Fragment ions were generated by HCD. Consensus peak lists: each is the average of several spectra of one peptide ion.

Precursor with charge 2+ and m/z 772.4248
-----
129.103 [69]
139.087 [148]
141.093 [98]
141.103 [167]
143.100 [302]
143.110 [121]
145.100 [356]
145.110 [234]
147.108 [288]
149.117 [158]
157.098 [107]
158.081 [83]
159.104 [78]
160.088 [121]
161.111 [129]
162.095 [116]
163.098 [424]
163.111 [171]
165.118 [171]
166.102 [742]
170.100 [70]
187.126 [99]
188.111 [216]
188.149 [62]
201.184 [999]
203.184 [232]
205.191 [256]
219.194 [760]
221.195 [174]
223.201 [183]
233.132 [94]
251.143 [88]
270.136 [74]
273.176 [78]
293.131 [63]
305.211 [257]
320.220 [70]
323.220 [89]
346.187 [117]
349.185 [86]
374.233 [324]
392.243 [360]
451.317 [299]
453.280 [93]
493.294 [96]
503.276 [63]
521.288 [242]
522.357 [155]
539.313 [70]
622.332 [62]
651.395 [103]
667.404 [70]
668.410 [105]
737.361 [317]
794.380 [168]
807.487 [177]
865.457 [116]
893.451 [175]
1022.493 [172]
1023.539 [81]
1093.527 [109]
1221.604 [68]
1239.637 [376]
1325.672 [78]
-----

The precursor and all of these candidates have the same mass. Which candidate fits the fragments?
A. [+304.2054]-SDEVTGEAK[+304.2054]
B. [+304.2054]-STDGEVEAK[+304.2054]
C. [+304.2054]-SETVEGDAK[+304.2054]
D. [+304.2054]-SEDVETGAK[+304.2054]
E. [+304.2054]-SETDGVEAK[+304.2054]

E, peptide [+304.2054]-SETDGVEAK[+304.2054]. Compare the matched b and y ions: 7 for A, 9 for B, 8 for C, 7 for D and 12 for E.

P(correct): 99%
Interpreted peaks: 392.24 b1, 737.36 b4, 451.32 y1, 305.21 whole tag, 521.29 b2, 807.49 y5, 893.45 b6, 1022.49 b7, 794.38 b5, 522.36 y2, 865.46 a6, 1093.53 b8, 651.40 y3, 493.29 a2, 503.28 b2-18, 622.33 b3